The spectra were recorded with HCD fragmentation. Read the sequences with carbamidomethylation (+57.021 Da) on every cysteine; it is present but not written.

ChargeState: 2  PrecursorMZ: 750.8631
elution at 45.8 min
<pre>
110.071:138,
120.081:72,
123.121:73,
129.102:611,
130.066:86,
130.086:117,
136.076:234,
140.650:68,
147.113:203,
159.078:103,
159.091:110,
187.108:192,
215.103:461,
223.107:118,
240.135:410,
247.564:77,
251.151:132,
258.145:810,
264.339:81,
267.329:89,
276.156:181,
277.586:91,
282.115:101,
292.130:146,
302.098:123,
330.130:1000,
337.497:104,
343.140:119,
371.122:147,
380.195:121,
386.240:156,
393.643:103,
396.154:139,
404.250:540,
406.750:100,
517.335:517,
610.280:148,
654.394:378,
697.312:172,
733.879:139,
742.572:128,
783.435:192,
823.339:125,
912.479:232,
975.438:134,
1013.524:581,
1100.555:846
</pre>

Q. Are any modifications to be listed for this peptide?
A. No, there is none to report.

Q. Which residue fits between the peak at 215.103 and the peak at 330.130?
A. The match is aspartate (D): gap 115.027, residue mass 115.027.

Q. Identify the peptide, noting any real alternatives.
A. VDDASTEEHLKEK 99%

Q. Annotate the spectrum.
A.
330.130: b3
1100.555: y9
258.145: y2-18
129.102: y1-18
1013.524: y8
404.250: y3
517.335: y4
215.103: b2
654.394: y5
912.479: y7
147.113: y1
783.435: y6
187.108: a2
276.156: y2
386.240: y3-18
396.154: internal EEH
110.071: imm. H
251.151: internal HL
302.098: internal DDA
380.195: internal EHL
130.086: y1-17
159.078: internal AS

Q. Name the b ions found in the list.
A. b2 and b3.

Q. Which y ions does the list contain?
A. y1, y2, y3, y4, y5, y6, y7, y8 and y9.